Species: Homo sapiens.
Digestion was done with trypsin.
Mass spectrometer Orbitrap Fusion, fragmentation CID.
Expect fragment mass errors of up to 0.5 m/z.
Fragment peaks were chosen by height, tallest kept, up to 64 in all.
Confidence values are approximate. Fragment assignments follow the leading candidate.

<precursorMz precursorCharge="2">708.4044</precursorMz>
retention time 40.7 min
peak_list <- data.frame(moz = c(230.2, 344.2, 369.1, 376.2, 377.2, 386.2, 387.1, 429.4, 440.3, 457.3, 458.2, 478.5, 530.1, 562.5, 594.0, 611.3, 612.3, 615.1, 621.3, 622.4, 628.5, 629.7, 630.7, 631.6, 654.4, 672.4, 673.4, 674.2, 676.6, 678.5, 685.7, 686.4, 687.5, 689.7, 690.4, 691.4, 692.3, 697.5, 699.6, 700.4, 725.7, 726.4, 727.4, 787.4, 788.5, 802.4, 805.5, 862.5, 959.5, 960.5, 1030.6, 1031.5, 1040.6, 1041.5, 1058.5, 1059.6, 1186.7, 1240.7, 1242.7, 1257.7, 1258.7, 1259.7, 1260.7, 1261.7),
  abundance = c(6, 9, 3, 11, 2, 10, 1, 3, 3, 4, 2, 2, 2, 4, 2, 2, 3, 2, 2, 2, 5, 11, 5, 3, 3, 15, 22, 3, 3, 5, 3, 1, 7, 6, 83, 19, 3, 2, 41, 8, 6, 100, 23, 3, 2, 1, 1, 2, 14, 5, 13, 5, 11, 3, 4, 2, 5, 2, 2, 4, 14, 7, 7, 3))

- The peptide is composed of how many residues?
  9 residues in total.

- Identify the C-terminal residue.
  Lysine, K.

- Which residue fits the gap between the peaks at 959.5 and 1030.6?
  A difference of 71.1 is observed; it matches alanine (A), residue mass 71.0.

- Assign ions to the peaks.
  - 376.2: y1 +K[TMT6plex]
- 562.5: y3 +GE
- 690.4: y4 +Q
- 959.5: y7 +PGD
- 1030.6: y8 +A
- 386.2: b1 +[TMT6plex]-R
- 457.3: b2 +A
- 611.3: b4 +PG
- 726.4: b5 +D
- 1040.6: b8 +QGE
- 672.4: y4-H2O
- 673.4: y4-NH3
- 787.4: y5-H2O
- 440.3: b2-NH3
- 429.4: a2
- 699.6: prec-H2O++
- 377.2: y1 iso1
- 387.1: b1 iso1
- 458.2: b2 iso1
- 674.2: y4-NH3 iso1
- 691.4: y4 iso1
- 727.4: b5 iso1
- 960.5: y7 iso1
- 1031.5: y8 iso1
- 1041.5: b8 iso1

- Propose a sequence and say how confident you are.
  [TMT6plex]-RAPGDQGEK[TMT6plex]
Confidence: almost certain

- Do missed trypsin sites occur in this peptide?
  1 skipped, after R1.

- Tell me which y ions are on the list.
  y1, y3, y4, y7 and y8.

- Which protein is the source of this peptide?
  Cell surface glycoprotein MUC18 (MCAM, P43121), residues 632 to 640.